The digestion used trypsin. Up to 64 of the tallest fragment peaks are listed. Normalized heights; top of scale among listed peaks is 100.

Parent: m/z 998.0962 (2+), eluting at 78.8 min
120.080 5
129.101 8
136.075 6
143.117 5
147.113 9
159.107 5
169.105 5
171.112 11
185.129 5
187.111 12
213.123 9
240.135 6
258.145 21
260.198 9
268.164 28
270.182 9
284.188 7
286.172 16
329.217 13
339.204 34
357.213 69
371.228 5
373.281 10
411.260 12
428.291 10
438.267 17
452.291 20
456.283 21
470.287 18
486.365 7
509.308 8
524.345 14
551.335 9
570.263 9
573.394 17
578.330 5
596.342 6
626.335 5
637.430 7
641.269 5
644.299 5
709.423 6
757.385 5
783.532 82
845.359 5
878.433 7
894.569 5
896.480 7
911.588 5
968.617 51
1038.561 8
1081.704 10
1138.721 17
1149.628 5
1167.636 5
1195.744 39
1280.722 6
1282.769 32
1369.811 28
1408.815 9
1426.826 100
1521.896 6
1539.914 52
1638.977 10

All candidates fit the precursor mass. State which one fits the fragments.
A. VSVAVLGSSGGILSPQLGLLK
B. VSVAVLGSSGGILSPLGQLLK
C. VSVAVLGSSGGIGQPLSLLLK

C

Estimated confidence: near certain, 99%
Annotation:
mz,ion
129.101,y1-H2O
143.117,internal VA-CO
147.113,y1
171.112,internal VA
187.111,b2
240.135,internal SVA-H2O
258.145,internal SVA
260.198,y2
268.164,b3-H2O
270.182,internal VAV
286.172,b3
329.217,a4
339.204,b4-H2O
357.213,b4
373.281,y3
411.260,internal PLSL
438.267,b5-H2O
456.283,b5
486.365,y4
524.345,internal PLSLL
573.394,y5
637.430,internal PLSLLL
783.532,y7
894.569,y8-NH3
896.480,b11-H2O
911.588,y8
968.617,y9
1081.704,y10
1138.721,y11
1195.744,y12
1282.769,y13
1369.811,y14
1408.815,y15-H2O
1426.826,y15
1521.896,y16-H2O
1539.914,y16
1638.977,y17